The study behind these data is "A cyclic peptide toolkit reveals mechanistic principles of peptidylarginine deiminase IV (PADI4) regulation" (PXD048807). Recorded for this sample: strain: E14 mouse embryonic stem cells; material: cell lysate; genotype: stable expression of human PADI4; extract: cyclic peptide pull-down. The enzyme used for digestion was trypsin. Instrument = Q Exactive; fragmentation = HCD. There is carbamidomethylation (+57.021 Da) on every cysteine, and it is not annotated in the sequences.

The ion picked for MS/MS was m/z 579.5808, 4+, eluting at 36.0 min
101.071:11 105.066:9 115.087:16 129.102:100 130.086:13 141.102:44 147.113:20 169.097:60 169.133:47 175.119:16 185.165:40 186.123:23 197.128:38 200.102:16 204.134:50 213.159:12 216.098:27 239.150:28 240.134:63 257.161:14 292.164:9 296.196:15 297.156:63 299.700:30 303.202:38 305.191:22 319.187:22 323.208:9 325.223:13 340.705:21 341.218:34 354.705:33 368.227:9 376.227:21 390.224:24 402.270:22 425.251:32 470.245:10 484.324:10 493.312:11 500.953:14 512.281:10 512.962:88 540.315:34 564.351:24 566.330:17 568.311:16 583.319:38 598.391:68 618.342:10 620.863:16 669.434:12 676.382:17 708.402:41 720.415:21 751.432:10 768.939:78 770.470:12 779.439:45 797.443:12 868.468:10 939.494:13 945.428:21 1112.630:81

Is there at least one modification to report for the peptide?
No, none to report.

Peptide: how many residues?
24 residues long.

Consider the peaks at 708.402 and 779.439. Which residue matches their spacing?
The observed gap, 71.037, agrees with the residue mass of alanine (A), 71.037.

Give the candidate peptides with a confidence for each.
{"SQKPVPAAPAQKPGTSTAPVVVGK": "confident, 99%"}

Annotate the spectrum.
147.113 -> y1, 204.134 -> y2, 303.202 -> y3, 402.270 -> y4, 598.391 -> y6, 299.700 -> y6^2+, 669.434 -> y7, 770.470 -> y8, 1112.630 -> y12, 620.863 -> y13^2+, 720.415 -> y15^2+, 768.939 -> y16^2+, 512.962 -> y16^3+, 216.098 -> b2, 540.315 -> b5, 319.187 -> b6^2+, 708.402 -> b7, 354.705 -> b7^2+, 779.439 -> b8, 390.224 -> b8^2+, 129.102 -> y1-H2O, 130.086 -> y1-NH3, 186.123 -> y2-H2O, 676.382 -> y14-NH3^2+, 141.102 -> int PA-CO, 169.097 -> int PA, 169.133 -> int PV-CO, 197.128 -> int PV, 200.102 -> int AQ, 240.134 -> int PAA, 257.161 -> int QK, 296.196 -> int PVV, 297.156 -> int PAQ, 325.223 -> int KPV, 425.251 -> int PAQK, 101.071 -> imm(Q)

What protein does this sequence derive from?
Kinesin-like protein KIFC1 (Kifc1, Q9QWT9), residues 107 to 130.